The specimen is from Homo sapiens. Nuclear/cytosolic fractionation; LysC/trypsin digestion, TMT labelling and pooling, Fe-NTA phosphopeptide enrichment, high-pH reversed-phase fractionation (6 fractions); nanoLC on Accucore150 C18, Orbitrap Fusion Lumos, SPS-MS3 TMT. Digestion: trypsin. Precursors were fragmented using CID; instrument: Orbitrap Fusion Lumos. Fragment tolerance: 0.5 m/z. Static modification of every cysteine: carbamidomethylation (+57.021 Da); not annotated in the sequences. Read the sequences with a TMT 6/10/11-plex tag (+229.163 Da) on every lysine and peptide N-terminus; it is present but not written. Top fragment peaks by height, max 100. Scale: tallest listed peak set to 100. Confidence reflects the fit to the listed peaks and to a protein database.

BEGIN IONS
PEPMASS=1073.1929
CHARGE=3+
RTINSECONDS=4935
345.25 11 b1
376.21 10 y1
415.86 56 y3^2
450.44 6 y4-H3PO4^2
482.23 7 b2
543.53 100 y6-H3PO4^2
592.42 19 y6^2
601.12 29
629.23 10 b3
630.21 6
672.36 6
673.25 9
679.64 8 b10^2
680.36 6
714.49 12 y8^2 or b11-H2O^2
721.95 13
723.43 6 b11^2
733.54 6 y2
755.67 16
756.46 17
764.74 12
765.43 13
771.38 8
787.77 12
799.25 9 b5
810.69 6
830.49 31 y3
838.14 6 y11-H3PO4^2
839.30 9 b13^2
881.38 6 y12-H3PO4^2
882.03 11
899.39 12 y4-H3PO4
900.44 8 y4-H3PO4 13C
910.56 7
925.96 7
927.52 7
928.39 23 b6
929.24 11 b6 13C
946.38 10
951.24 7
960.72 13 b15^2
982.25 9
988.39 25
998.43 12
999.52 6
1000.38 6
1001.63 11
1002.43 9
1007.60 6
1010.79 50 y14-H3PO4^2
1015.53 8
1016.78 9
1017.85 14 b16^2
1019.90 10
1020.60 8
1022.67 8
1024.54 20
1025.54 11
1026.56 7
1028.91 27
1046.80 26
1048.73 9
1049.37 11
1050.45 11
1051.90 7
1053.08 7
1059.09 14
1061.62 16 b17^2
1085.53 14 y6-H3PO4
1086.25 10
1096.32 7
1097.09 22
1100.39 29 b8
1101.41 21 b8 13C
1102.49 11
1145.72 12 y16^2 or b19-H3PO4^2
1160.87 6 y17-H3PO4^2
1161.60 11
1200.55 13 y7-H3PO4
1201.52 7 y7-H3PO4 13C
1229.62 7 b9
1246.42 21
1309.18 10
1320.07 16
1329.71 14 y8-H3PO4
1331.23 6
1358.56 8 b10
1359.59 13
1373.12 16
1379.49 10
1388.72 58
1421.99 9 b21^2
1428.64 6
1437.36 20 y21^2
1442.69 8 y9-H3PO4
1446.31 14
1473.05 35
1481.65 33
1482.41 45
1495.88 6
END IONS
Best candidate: DHFGLEGDEESTMLEDSVS(+79.97)PKK
Estimated confidence: 65%
Close rivals: DHFGLEGDEESTMLEDS(+79.97)VSPKK (confidence 35%)
Protein match: Talin-1 (TLN1, Q9Y490)
Protein positions: 407-428